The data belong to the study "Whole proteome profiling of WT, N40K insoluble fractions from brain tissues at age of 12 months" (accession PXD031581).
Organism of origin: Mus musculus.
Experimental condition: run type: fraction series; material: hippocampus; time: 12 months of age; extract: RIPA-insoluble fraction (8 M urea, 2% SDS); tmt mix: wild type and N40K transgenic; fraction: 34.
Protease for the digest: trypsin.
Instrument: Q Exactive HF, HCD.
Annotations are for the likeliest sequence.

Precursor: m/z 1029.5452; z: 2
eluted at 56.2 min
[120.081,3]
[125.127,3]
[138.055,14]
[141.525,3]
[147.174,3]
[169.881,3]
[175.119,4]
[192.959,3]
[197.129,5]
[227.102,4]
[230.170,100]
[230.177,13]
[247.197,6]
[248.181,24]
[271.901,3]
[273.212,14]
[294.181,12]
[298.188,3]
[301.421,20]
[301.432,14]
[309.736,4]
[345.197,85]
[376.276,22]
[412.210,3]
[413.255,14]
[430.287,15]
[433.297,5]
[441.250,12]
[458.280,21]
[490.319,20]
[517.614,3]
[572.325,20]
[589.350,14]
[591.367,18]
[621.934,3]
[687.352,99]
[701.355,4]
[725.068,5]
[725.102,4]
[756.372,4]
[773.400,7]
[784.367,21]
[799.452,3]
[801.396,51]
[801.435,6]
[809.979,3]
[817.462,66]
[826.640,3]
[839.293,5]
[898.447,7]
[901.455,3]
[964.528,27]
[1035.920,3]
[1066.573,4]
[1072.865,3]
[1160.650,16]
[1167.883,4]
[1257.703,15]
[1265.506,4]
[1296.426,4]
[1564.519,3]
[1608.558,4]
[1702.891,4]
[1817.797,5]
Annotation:
| m/z | ion |
|---|---|
| 376.276 | y(1) |
| 490.319 | y(2) |
| 591.367 | y(3) |
| 817.462 | y(5) |
| 964.528 | y(6) |
| 1160.650 | y(8) |
| 1257.703 | y(9) |
| 345.197 | b(1) |
| 458.280 | b(2) |
| 572.325 | b(3) |
| 687.352 | b(4) |
| 801.396 | b(5) |
| 898.447 | b(6) |
| 799.452 | y(5)-18 |
| 784.367 | b(5)-17 |
| 430.287 | a(2) |
| 773.400 | a(5) |
| 197.129 | PV internal |
| 227.102 | PE internal |
| 294.181 | PPV internal |
| 441.250 | PPVF internal |
| 120.081 | Imm-F |
| 230.170 | tag ion |
Proposed sequence: [TMT6plex]-DINDNPPVFPETNK[TMT6plex]
Estimated confidence: probable
Error: -3.7 ppm
Matched intensity: 72%
Cleavages seen: 11 of 13
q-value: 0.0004
From protein: Protocadherin alpha 12 (Pcdha12, Q91Y18)
Location: 125-138
Species: Mus musculus